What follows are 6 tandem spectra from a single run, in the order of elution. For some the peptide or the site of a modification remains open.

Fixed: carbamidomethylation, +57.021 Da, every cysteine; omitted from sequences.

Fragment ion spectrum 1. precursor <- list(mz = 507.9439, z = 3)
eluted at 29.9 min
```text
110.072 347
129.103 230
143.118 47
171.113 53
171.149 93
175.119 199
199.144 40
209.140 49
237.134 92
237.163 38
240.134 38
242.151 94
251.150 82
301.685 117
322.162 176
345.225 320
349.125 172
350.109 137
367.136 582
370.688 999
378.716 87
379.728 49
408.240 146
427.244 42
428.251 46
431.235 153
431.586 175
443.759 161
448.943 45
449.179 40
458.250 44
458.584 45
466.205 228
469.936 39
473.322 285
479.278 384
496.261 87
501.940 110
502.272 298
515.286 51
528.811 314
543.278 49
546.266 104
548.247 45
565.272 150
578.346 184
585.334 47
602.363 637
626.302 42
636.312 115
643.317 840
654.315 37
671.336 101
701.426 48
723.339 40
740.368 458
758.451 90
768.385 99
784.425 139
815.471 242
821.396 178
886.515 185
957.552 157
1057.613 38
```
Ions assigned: 175.12 y1; 345.23 y3; 473.32 y4; 237.16 y4 2+; 602.36 y5; 301.69 y5 2+; 701.43 y6; 758.45 y7; 379.73 y7 2+; 815.47 y8; 408.24 y8 2+; 886.52 y9; 443.76 y9 2+; 957.55 y10; 479.28 y10 2+; 528.81 y11 2+; 578.35 y12 2+; 431.59 y13 3+; 367.14 b3; 466.21 b4; 565.27 b5; 636.31 b6; 821.40 b9; 585.33 y5-NH3; 349.13 b3-H2O; 350.11 b3-NH3; 449.18 b4-NH3; 548.25 b5-NH3; 501.94 parent-H2O 3+; 502.27 parent-NH3 3+; 143.12 int. VA-CO; 171.11 int. VA; 171.15 int. VV-CO; 199.14 int. VV; 209.14 int. HV-CO; 237.13 int. HV; 242.15 int. VAA; 428.25 int. VEKA; 110.07 imm. H
Top candidate: DNHVVAAGGVEKAVR
Certainty: firm
Other possibilities: none in contention
Calculated monoisotopic mass: 1520.8059 Da | Observed mass: 1520.810 Da

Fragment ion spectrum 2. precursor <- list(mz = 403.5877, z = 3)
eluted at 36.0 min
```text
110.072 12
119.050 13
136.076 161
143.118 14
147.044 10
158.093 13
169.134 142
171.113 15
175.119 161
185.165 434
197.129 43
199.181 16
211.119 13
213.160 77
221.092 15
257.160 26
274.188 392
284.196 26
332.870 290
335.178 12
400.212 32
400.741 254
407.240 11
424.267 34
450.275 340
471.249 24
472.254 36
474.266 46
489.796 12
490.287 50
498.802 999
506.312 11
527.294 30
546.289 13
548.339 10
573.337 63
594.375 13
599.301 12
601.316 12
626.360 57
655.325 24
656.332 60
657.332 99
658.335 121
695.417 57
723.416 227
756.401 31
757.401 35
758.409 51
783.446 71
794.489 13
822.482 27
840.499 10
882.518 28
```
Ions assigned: 175.12 y1; 274.19 y2; 474.27 y4; 573.34 y5; 400.74 y7 2+; 450.28 y8 2+; 498.80 y9 2+; 332.87 y9 3+; 548.34 y10 2+; 213.16 b2; 158.09 y1-NH3; 257.16 y2-NH3; 783.45 y7-NH3; 882.52 y8-NH3; 489.80 y9-H2O 2+; 490.29 y9-NH3 2+; 185.17 a2; 143.12 int. VA-CO; 169.13 int. VP-CO; 171.11 int. VA; 197.13 int. VP; 424.27 int. PVAR; 594.38 int. PVARVA
Top candidate: LVPVARVAEVR
Certainty: firm
Other possibilities: none in contention
Calculated monoisotopic mass: 1207.7401 Da | Observed mass: 1207.741 Da

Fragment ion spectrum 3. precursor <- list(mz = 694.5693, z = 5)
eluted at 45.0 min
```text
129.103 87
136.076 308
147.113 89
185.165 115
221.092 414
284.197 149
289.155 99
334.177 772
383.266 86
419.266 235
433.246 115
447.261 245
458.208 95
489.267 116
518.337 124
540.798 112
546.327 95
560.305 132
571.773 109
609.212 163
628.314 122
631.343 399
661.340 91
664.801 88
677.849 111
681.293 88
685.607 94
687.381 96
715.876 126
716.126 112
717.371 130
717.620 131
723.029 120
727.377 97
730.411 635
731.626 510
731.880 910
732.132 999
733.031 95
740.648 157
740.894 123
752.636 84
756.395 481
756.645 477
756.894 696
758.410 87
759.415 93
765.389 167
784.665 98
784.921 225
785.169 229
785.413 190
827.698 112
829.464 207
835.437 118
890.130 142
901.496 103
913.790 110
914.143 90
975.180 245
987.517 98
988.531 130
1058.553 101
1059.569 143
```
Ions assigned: 147.11 y1; 489.27 y5; 560.31 y6; 631.34 y7; 730.41 y8; 540.80 y11 2+; 785.41 y15 2+; 221.09 b2; 334.18 b3; 447.26 b4; 546.33 b5; 129.10 y1-H2O; 419.27 a4; 518.34 a5; 284.20 int. GLL; 383.27 int. GLLV; 136.08 imm. Y
Top candidate: YGLLVGGAASHRYDLGGLVM[Oxidation]VKDNHVVAAGGVEK
Certainty: good
Other possibilities: none in contention
Calculated monoisotopic mass: 3467.7984 Da | Observed mass: 3467.810 Da

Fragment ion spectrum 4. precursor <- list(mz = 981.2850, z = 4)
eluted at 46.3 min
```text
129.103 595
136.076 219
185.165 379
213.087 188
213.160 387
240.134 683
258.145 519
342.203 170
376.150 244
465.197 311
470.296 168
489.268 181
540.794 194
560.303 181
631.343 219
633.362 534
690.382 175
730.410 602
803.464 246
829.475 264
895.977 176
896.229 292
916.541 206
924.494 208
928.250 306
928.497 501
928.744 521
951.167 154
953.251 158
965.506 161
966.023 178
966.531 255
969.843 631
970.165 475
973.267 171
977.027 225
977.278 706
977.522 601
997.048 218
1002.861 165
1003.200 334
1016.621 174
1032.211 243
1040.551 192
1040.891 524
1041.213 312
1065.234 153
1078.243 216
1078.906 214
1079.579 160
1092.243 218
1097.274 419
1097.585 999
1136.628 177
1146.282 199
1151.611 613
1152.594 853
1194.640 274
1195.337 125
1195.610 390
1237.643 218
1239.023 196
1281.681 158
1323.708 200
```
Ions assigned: 489.27 y5; 560.30 y6; 631.34 y7; 730.41 y8; 829.48 y9; 966.53 y10; 540.79 y11 2+; 1195.61 y12; 1323.71 y13; 997.05 y20 2+; 969.84 y29 3+; 1002.86 y30 3+; 1040.55 y31 3+; 1078.24 y32 3+; 1151.61 y34 3+; 895.98 y35 4+; 213.16 b2; 342.20 b3; 470.30 b4; 633.36 b5; 690.38 b6; 803.46 b7; 916.54 b8; 965.51 b18 2+; 129.10 y1-H2O; 258.15 y2-H2O; 185.17 a2; 977.03 parent-NH3 4+; 136.08 imm. Y; 896.23 y35 4+ isotope; 977.28 parent-NH3 4+ isotope; 977.52 parent-NH3 4+ 2nd isotope; 1003.20 y30 3+ isotope; 1040.89 y31 3+ isotope
Top candidate: LVEKYGLLVGGAASHRYDLGGLVMVKDNHVVAAGGVEK
Certainty: good
Other possibilities: none in contention
Calculated monoisotopic mass: 3921.0935 Da | Observed mass: 3921.111 Da

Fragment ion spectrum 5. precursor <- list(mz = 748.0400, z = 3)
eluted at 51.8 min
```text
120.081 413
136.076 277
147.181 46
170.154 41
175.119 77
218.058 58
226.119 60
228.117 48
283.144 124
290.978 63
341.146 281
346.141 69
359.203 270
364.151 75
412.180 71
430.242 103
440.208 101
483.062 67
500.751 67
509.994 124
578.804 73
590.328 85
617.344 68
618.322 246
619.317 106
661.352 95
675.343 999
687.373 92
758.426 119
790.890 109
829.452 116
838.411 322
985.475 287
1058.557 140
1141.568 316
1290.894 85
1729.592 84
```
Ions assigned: 175.12 y1; 359.20 y3; 430.24 y4; 618.32 y6; 675.34 y7; 838.41 y8; 985.48 y9; 1141.57 y11; 364.15 b3; 590.33 b5; 661.35 b6; 346.14 b3-H2O; 120.08 imm. F; 136.08 imm. Y
Top candidate: FSELLAPQ[Deamidated]DVGVFYGSTAPSR
Certainty: tentative
Other possibilities: FSELLAPQDVGVFYGSTAPSR with an M+1 precursor [tentative]
Observed mass: 2241.098 Da

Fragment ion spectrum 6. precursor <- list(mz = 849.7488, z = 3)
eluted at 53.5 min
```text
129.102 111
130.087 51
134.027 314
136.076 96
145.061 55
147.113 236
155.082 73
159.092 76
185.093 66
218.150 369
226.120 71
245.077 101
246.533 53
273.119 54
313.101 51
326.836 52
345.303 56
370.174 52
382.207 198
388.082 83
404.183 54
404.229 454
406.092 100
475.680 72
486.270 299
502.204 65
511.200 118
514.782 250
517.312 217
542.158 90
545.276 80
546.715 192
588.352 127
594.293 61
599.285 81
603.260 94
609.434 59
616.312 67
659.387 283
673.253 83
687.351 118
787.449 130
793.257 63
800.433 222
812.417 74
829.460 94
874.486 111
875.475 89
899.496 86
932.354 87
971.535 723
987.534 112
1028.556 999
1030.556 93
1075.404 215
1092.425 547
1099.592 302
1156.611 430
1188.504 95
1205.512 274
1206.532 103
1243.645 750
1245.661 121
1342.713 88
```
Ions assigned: 147.11 y1; 218.15 y2; 404.23 y3; 517.31 y4; 588.35 y5; 659.39 y6; 787.45 y7; 874.49 y8; 971.54 y9; 486.27 y9 2+; 1028.56 y10; 514.78 y10 2+; 1099.59 y11; 1156.61 y12; 1243.65 y13; 1342.71 y14; 245.08 b2; 1092.43 b10; 1205.51 b11; 129.10 y1-H2O; 130.09 y1-NH3; 932.35 b8-H2O; 1075.40 b10-NH3; 1188.50 b11-NH3; 145.06 int. SG; 155.08 int. PG; 185.09 int. PS; 226.12 int. AGP; 273.12 int. SGAG; 370.17 int. GPSQ; 136.08 imm. Y; 159.09 imm. W
Top candidate: EDCPGLN[Deamidated]YAALVSGAGPSQAALWAK
Certainty: firm
Other possibilities: none in contention
Calculated monoisotopic mass: 2546.2111 Da | Observed mass: 2546.225 Da

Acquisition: Sample origin: Homo sapiens. Peptides were produced with trypsin as the protease. Fragmentation: HCD.